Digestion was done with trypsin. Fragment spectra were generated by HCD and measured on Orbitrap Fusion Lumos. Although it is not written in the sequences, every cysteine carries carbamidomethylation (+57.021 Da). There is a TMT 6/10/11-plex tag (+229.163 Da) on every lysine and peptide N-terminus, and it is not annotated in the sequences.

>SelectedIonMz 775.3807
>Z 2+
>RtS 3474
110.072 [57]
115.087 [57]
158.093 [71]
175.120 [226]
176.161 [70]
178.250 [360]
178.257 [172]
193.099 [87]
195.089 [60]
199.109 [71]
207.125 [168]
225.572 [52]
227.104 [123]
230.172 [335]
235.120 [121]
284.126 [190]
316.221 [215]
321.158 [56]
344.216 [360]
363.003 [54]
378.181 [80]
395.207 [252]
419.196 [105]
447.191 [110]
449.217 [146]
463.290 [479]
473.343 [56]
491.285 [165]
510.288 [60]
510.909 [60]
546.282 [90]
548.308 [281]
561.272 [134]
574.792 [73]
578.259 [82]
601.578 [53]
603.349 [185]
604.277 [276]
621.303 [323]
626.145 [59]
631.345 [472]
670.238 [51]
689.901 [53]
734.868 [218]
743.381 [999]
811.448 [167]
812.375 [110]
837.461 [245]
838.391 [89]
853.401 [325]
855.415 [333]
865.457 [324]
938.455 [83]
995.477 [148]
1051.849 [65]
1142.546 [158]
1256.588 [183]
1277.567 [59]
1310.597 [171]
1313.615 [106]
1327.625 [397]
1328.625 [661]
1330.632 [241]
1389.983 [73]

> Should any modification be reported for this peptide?
Affirmative: oxidation on M4.

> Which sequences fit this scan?
* NFGM[Oxidation]PHPEGYR (prob. 99%)

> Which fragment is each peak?
743.381 -> p-CH4SO++, 463.290 -> a2, 631.345 -> b4-CH4SO, 344.216 -> b1, 230.172 -> cleaved tag, 855.415 -> y7, 865.457 -> b6-CH4SO, 621.303 -> y5, 548.308 -> b3, 604.277 -> y5-NH3, 395.207 -> y3, 175.120 -> y1, 316.221 -> a1, 284.126 -> int. PEG, 491.285 -> b2, 1142.546 -> y10-CH4SO, 995.477 -> y9-CH4SO, 447.191 -> int. PEGY, 838.391 -> y7-NH3, 938.455 -> y8-CH4SO, 378.181 -> y3-NH3, 158.093 -> y1-NH3, 110.072 -> H immonium, 321.158 -> y2-NH3